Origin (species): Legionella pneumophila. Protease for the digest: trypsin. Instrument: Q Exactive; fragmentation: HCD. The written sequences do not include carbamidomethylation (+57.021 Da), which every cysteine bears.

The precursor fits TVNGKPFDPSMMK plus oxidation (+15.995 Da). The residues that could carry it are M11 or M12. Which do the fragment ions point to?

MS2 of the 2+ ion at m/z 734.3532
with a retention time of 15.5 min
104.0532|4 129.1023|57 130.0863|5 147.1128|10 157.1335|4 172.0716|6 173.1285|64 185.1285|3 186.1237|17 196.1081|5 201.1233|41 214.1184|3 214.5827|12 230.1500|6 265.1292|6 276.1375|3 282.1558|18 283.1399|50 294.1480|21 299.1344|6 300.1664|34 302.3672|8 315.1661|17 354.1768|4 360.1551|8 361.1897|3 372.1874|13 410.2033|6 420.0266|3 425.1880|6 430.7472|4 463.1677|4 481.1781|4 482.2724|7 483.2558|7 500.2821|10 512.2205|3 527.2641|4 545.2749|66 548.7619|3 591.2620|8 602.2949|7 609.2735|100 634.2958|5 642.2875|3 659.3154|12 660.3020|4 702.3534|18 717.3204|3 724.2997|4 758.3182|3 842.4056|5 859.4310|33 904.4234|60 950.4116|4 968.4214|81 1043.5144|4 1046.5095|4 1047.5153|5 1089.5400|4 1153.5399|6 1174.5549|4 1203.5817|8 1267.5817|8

Putting the modification on M12 matches y(2) at 294.1480 and b(11) at 1174.5549; putting it on M11 does not. Site: M12. Peptide: TVNGKPFDPSMM(+15.99)K.

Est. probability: 0.99
Fragment annotation: 104.0532 -> imm M, 129.1023 -> y(1)-H2O, 130.0863 -> y(1)-NH3, 147.1128 -> y(1), 172.0716 -> int NG, 173.1285 -> a(2), 186.1237 -> int GK, 201.1233 -> b(2), 214.1184 -> int VN, 230.1500 -> y(2)-CH4SO, 276.1375 -> y(2)-H2O, 294.1480 -> y(2), 300.1664 -> int NGK, 315.1661 -> b(3), 354.1768 -> b(4)-H2O, 360.1551 -> int PFD, 361.1897 -> y(3)-CH4SO, 372.1874 -> b(4), 425.1880 -> y(3), 463.1677 -> int PSMM(+15.99), 482.2724 -> b(5)-H2O, 483.2558 -> b(5)-NH3, 500.2821 -> b(5), 512.2205 -> y(4), 545.2749 -> y(5)-CH4SO, 548.7619 -> y(9)++, 591.2620 -> y(5)-H2O, 602.2949 -> y(11)-CH4SO++, 609.2735 -> y(5), 634.2958 -> y(11)++, 660.3020 -> y(6)-CH4SO, 702.3534 -> precursor-CH4SO++, 724.2997 -> y(6), 842.4056 -> b(8)-NH3, 859.4310 -> b(8), 904.4234 -> y(8)-CH4SO, 950.4116 -> y(8)-H2O, 968.4214 -> y(8), 1043.5144 -> b(10), 1089.5400 -> y(10)-CH4SO, 1153.5399 -> y(10), 1174.5549 -> b(11), 1203.5817 -> y(11)-CH4SO, 1267.5817 -> y(11)